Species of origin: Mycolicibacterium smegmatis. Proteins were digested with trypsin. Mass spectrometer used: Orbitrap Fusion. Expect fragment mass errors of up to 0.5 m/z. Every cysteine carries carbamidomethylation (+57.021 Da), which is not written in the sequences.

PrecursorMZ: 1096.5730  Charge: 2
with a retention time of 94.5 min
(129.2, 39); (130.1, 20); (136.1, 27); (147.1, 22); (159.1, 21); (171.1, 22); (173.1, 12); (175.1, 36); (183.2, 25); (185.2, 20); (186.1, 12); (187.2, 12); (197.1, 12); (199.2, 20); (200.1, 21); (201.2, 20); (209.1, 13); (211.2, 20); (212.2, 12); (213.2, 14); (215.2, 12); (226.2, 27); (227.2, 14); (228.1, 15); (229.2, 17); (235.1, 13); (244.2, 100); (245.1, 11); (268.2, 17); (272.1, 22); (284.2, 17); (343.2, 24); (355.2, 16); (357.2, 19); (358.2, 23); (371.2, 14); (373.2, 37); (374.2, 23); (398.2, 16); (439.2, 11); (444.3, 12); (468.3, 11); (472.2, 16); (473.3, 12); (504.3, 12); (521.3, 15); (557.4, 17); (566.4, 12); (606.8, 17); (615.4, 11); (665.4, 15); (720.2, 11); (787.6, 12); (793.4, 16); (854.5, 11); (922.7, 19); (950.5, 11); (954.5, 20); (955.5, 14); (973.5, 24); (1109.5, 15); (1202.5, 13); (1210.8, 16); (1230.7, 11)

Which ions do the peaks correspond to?
y_1 = 147.1; y_2 = 244.2; y_3 = 343.2; b_2 = 235.1; b_4 = 504.3; b_8 = 973.5; b_11 = 1230.7; y_1-H2O = 129.2; y_2-H2O = 226.2; b_3-H2O = 373.2; b_6 or y_14-H2O(2+) = 787.6; Y immonium = 136.1; W immonium = 159.1

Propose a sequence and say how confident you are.
AYRLPWADGTVVYELDVPK
P(correct): 99%

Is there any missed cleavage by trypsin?
1, C-terminal to R3.

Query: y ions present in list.
y1, y2 and y3.

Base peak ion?
The peak at m/z 244.2 is y_2: the last 2 residues (PK), charge 1+.

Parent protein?
Putative S-adenosyl-L-methionine-dependent methyltransferase MSMEG_0614/MSMEI_0598 (MSMEG_0614, A0QQ37), residues 110 to 128.